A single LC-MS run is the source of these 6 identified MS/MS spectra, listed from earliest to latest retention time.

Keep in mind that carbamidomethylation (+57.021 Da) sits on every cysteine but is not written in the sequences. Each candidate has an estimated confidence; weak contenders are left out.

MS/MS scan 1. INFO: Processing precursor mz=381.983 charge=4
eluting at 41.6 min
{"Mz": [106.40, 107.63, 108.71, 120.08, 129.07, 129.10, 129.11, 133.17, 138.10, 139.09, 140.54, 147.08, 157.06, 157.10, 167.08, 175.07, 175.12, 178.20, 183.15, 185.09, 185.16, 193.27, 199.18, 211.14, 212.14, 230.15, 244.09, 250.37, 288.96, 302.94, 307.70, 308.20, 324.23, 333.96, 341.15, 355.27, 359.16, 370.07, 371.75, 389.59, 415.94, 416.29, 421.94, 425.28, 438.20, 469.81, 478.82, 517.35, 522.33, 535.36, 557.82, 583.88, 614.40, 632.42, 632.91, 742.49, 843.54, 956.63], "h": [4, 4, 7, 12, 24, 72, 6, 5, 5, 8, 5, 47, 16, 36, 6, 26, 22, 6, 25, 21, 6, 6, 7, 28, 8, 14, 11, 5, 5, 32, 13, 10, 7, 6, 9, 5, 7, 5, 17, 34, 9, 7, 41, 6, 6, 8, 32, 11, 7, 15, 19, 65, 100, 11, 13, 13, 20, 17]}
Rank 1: SSSPPILTKPTLKR 99%
Labelled peaks:
129.11 imm. R
147.08 a2
157.06 b2-H2O
157.10 int. SP-CO
167.08 int. SP-H2O
175.07 b2
175.12 y1
183.15 int. PI-CO
185.09 int. SP
211.14 int. PI
212.14 int. TK-H2O
230.15 int. TK
244.09 b3-H2O
307.70 y5^2+
324.23 int. PIL
341.15 b4-H2O
359.16 b4
371.75 y6^2+
389.59 y10^3+
421.94 y11^3+
438.20 b5-H2O
469.81 y8-H2O^2+
478.82 y8^2+
517.35 y4
522.33 int. PPILT
535.36 y9^2+
583.88 y10^2+
614.40 y5
742.49 y6
843.54 y7
956.63 y8

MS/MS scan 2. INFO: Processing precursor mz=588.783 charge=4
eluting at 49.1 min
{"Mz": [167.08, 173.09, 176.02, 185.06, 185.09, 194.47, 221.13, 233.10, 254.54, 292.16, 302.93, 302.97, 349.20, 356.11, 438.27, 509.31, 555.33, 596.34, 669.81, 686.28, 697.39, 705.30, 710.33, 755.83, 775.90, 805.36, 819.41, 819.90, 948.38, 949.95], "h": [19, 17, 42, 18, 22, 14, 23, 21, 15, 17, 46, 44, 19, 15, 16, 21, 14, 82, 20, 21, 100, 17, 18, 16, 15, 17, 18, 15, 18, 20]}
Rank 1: EMEKGEFDDKEAFVTSAYKK 90%
Labelled peaks:
233.10 a2
349.20 y6^2+
438.27 y3
509.31 y4
596.34 y5
686.28 b6-H2O
697.39 y6
705.30 b12^2+
948.38 b8-H2O

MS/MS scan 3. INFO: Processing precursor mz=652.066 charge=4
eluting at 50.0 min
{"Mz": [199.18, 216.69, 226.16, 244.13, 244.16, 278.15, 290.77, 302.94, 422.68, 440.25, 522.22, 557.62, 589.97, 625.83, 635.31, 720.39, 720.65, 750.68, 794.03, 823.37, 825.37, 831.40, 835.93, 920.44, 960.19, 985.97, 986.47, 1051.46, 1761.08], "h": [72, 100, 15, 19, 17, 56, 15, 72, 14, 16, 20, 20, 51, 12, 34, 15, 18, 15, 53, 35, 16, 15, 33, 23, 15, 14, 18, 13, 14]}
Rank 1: IIEHNIRNDKYAGEEGMIEDMK 90%
Labelled peaks:
199.18 a2
278.15 y2
522.22 y4
635.31 y5
720.39 b6
750.68 y19^3+
823.37 y7
831.40 y21^3+
920.44 b16^2+
985.97 b17^2+
986.47 b17^2+ M+1

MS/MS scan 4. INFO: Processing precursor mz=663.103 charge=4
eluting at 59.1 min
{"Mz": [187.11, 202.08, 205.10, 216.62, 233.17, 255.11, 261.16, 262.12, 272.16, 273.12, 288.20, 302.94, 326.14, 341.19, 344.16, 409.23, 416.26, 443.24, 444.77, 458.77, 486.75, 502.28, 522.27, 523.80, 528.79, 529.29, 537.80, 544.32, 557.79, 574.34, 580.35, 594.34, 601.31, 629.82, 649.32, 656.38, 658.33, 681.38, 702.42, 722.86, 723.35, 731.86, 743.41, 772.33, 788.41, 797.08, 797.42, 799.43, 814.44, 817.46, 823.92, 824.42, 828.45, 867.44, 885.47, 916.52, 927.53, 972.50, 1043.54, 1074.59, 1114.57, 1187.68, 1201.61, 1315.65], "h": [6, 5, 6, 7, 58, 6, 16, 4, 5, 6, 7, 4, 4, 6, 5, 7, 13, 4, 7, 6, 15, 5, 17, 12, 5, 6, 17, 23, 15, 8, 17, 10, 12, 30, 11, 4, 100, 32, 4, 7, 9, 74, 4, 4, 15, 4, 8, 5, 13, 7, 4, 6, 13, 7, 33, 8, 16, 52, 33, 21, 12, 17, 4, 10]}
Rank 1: FLKGQKDVSALFGGSAASGFHQQLR 99%
Labelled peaks:
187.11 int. VS
202.08 int. GGS
205.10 int. FG
233.17 a2
261.16 b2
262.12 int. FGG
272.16 int. SAL
273.12 int. GGSA
288.20 y2
341.19 y5^2+
409.23 b7^2+
416.26 y3
443.24 y7^2+
458.77 b8^2+
486.75 y8^2+
502.28 b9^2+
522.27 y9^2+
528.79 b10-H2O^2+
529.29 b10-H2O^2+ M+1
537.80 b10^2+
544.32 y4
557.79 y10^2+
574.34 b5
594.34 b11^2+
601.31 y11^2+
629.82 y12^2+
649.32 y13-H2O^2+
658.33 y13^2+
681.38 y5
702.42 b6
722.86 y14-H2O^2+
723.35 y14-NH3^2+
731.86 y14^2+
788.41 y15^2+
797.08 y23^3+
797.42 y23^3+ M+1
817.46 b7
823.92 y16^2+
824.42 y16^2+ M+1
828.45 y6
867.44 y17^2+
885.47 y7
916.52 b8
972.50 y8
1043.54 y9
1074.59 b10
1114.57 y10
1187.68 b11
1201.61 y11
1315.65 y13

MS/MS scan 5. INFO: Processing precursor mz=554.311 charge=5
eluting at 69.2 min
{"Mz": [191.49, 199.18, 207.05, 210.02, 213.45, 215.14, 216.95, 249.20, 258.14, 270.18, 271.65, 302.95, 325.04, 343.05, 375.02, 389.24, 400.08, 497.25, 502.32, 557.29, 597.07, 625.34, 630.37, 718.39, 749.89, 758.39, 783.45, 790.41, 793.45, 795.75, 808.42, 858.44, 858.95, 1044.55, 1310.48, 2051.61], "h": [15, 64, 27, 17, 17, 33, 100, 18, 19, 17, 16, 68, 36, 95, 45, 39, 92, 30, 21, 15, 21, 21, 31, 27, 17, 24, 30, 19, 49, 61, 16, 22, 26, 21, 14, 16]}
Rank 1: GVIIKGLEEITVHNKDEVYQILEK 90%
Labelled peaks:
258.14 y2-H2O
270.18 b3
389.24 y3
502.32 y4
630.37 y5
749.89 y12-NH3^2+
758.39 y12^2+
793.45 y6
795.75 y20^3+
858.44 y14^2+
858.95 y14^2+ M+1

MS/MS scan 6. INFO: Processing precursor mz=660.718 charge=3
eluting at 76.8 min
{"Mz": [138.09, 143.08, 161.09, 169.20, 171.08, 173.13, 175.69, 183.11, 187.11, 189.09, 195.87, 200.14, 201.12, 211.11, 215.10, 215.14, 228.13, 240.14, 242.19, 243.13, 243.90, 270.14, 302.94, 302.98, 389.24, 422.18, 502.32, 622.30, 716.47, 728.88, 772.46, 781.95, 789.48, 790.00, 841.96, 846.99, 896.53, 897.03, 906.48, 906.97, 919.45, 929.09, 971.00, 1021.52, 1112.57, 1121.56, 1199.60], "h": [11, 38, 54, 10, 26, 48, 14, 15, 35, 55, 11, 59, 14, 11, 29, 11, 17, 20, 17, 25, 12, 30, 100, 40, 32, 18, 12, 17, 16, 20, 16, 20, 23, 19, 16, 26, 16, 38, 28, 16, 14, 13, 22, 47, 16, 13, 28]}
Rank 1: STVDAEAVHKLLTLIKEL 90%
Labelled peaks:
161.09 a2
171.08 b2-H2O
189.09 b2
243.13 y2-H2O
270.14 b3-H2O
389.24 y3
502.32 y4
716.47 y6
789.48 y14^2+
846.99 y15^2+
896.53 y16^2+

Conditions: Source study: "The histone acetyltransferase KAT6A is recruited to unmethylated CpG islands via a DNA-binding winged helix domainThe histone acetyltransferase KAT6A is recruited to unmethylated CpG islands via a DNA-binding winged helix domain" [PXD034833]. The sample is from Homo sapiens. Sample conditions: strain: HEK293; material: cells; extract: FLAG immunoprecipitation. The digestion used trypsin. MS2 spectra: HCD, acquired on Q Exactive HF.